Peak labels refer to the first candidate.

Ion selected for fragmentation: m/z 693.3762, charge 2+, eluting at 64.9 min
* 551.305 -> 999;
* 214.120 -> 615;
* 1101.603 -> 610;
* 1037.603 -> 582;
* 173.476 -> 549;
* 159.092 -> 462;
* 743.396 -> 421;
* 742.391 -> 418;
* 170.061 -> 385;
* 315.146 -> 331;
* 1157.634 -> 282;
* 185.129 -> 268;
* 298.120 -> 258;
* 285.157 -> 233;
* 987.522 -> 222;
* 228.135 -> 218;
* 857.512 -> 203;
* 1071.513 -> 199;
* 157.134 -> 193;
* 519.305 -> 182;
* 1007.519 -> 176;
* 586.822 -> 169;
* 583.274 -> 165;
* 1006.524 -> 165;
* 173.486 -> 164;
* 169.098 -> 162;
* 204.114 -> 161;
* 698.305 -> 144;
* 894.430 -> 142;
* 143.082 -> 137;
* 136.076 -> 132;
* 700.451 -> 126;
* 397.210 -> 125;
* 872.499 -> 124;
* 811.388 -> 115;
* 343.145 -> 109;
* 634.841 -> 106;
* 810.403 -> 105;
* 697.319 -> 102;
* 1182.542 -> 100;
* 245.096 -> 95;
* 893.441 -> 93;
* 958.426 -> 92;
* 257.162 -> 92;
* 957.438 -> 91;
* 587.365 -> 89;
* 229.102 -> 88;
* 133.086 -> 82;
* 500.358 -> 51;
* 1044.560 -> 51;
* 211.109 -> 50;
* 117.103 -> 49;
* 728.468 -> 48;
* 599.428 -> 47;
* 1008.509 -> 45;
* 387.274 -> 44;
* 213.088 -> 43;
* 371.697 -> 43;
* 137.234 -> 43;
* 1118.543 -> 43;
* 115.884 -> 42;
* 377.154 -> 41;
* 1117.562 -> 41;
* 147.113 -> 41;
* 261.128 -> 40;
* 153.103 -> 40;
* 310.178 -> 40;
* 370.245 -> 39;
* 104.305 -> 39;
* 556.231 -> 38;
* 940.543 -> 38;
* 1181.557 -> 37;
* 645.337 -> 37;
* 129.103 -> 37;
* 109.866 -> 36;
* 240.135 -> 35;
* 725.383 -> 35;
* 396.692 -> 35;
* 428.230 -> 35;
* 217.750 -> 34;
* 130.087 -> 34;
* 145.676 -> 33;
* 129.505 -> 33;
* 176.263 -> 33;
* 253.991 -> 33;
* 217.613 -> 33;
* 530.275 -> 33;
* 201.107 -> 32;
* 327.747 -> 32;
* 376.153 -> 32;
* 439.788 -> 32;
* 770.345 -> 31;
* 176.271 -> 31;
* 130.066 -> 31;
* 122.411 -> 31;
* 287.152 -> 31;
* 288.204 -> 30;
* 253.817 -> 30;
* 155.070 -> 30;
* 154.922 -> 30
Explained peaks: b2 = 143.082, b3 = 214.120, internal AAP = 240.135, a4 = 257.162, b4 = 285.157, y2 = 288.204, y3-NH3 = 370.245, y3 = 387.274, y4 = 500.358, y9-CH4SO++ = 519.305, y9++ = 551.305, y10++ = 586.822, y5 = 599.428, y6 = 728.468, y7 = 857.512, y8-NH3 = 987.522, y9-CH4SO = 1037.603, y9 = 1101.603
Sequence: AAAAPM[Oxidation]EEVIVLR
ID confidence: very strong, 99%
Elemental formula: C60H104N16O19S | Monoisotopic mass: 1384.7384 Da | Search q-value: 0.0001 | Protein match: OmpA family protein (DVU_1422, Q72C62) | Residues: 240-252 | Neutral mass: 1384.738 Da | Order taken from the database: P5-M6, L12-R13

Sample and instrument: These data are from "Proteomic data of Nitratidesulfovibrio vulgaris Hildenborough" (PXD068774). The analysed material came from Nitratidesulfovibrio vulgaris str. Hildenborough. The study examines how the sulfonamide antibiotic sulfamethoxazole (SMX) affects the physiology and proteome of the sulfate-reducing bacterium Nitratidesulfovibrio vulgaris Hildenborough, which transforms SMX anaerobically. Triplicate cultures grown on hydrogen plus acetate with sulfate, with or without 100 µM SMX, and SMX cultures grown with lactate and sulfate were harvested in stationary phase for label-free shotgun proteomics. Experimental condition: strain: Hildenborough DSM 644; material: whole cell pellet; treatment: no sulfamethoxazole; dose: 0 µM; medium: hydrogen, acetate, sulfate; time: day 31, late stationary phase; extract: tryptic digest of crude extract. The peptides result from digestion with trypsin. Which instrument and fragmentation? Orbitrap Fusion and HCD.